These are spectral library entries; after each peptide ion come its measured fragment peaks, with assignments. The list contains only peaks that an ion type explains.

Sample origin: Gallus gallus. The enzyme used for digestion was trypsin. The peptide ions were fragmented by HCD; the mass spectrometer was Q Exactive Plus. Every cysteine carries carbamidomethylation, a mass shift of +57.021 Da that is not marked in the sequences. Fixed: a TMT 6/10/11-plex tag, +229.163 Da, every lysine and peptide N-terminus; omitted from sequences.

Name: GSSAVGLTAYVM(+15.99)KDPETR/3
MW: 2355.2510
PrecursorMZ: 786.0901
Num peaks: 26
112.087 2 imm. R-NH3
136.076 7 imm. Y
175.118 11 y(1)
230.170 26 tag ion
259.140 3 y(2)-NH3
276.166 31 y(2)
461.256 3 b(3)
485.234 3 y(4)-NH3
502.261 90 y(4)
504.294 3 a(4)
532.294 10 b(4)
603.361 3 a(5)
631.361 9 b(5)
688.380 9 b(6)
764.757 100 p-CH4SO^3
773.474 3 a(7)
801.468 5 b(7)
902.506 5 b(8)
928.004 23 b(14)^2
973.549 5 b(9)
1041.060 2 b(16)^2
1057.578 4 y(7)-CH4SO
1136.625 3 b(10)
1156.647 3 y(8)-CH4SO
1207.683 4 a(11)
1235.683 3 b(11)
P(correct): 0.99

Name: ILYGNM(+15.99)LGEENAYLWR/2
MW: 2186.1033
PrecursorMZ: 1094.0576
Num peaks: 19
159.091 4 imm. W
175.118 18 y(1)
230.170 39 tag ion
315.257 23 a(1)
343.253 43 b(1)
344.170 4 y(2)-NH3
361.197 5 y(2)
428.342 7 a(2)
456.335 25 b(2)
474.279 5 y(3)
619.398 11 b(3)
762.463 6 a(5)
790.461 11 b(5)
822.429 6 y(6)
986.580 6 b(7)-CH4SO
1062.059 67 p-CH4SO^2
1062.556 100 p-CH4SO^2 13C
1504.702 7 y(13)-CH4SO
1667.767 8 y(14)-CH4SO
P(correct): 0.99

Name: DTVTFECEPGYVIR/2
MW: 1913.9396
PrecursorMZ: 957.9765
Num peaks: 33
136.075 14 imm. Y
155.081 12 PG internal
175.119 45 y(1)
230.170 40 tag ion
271.177 9 y(2)-NH3
288.203 8 y(2)
318.144 15 PGY internal
345.197 56 b(1)
417.212 13 PGYV internal
418.249 19 a(2)
446.245 48 b(2)
517.317 16 a(3)
527.302 6 b(3)-H2O
545.312 40 b(3)
628.348 12 b(4)-H2O
646.361 28 b(4)
687.382 12 y(6)-NH3
704.407 100 y(6)
765.432 7 a(5)
775.417 6 b(5)-H2O
793.429 19 b(5)
833.452 5 y(7)
894.480 11 a(6)
922.468 31 b(6)
948.965 18 p-H2O^2
993.477 25 y(8)
1082.495 15 b(7)
1122.537 13 y(9)
1183.547 9 a(8)
1211.544 39 b(8)
1269.588 20 y(10)
1370.636 37 y(11)
1570.750 21 y(13)
P(correct): 0.99

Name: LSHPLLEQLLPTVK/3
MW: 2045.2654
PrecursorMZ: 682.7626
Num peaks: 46
101.071 4 imm. Q
110.071 2 imm. H
171.112 4 PT-CO internal
181.096 3 PT-H2O internal
183.148 8 PL-CO internal
199.107 4 PT internal
211.143 8 PL internal
214.154 2 QL-CO internal
230.169 14 tag ion
240.098 3 EQ-H2O internal
242.150 2 QL internal
243.134 3 LE internal
258.108 3 EQ internal
284.175 8 b(3)^2
324.226 3 PLL internal
332.702 9 b(4)^2
337.224 9 y(4)^2
343.253 3 b(1)
353.181 2 LEQ-H2O internal
371.191 9 LEQ internal
376.275 33 y(1)
389.243 45 b(5)^2
430.286 8 b(2)
445.785 34 b(6)^2
453.269 4 PLLE internal
475.342 18 y(2)
484.271 2 LLEQ internal
510.306 43 b(7)^2
539.350 7 a(3)
549.330 4 b(3)-H2O
558.379 3 y(3)-H2O
567.343 52 b(3)
574.335 57 b(8)^2
576.390 17 y(3)
581.329 5 PLLEQ internal
622.370 2 b(9)-NH3^2
630.876 11 b(9)^2
655.431 4 y(4)-H2O
673.442 100 y(4)
749.481 3 a(5)
777.477 11 b(5)
786.524 15 y(5)
890.562 7 b(6)
899.602 4 y(6)
1019.610 7 b(7)
1260.735 4 b(9)
P(correct): 0.99